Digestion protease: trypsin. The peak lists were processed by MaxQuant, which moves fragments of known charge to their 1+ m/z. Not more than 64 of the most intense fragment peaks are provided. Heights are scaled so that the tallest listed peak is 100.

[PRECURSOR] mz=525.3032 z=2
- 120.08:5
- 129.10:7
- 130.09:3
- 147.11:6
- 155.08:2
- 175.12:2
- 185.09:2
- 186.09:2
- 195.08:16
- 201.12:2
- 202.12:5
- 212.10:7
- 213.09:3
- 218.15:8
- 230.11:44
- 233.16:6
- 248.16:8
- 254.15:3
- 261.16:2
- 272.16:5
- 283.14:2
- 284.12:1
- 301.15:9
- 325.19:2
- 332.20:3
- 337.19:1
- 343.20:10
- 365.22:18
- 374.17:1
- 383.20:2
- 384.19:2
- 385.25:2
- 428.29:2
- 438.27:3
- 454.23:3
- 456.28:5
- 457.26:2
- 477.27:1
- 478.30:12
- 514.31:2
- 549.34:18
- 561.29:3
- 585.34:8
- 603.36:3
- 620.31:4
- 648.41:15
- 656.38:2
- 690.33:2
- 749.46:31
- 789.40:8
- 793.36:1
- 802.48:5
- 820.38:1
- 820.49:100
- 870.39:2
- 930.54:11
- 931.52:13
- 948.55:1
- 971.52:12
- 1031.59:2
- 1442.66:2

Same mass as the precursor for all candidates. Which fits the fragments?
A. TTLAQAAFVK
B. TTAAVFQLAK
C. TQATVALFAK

C, TQATVALFAK. Matched b and y ions per candidate: 3 for A, 3 for B and 11 for C.

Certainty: high
Assignments:
147.11	y1+
218.15	y2+
365.22	y3+
478.30	y4+
549.34	y5+
648.41	y6+
749.46	y7+
820.49	y8+
948.55	y9+
230.11	b2+
301.15	b3+
129.10	y1-H2O+
130.09	y1-NH3+
201.12	y2-NH3+
802.48	y8-H2O+
930.54	y9-H2O+
931.52	y9-NH3+
212.10	b2-H2O+
213.09	b2-NH3+
283.14	b3-H2O+
284.12	b3-NH3+
384.19	b4-H2O+
202.12	a2+
233.16	int. LF-CO
254.15	int. ATV-H2O
261.16	int. LF
272.16	int. ATV
332.20	int. ALF
343.20	int. ATVA
385.25	int. TVAL
120.08	imm. F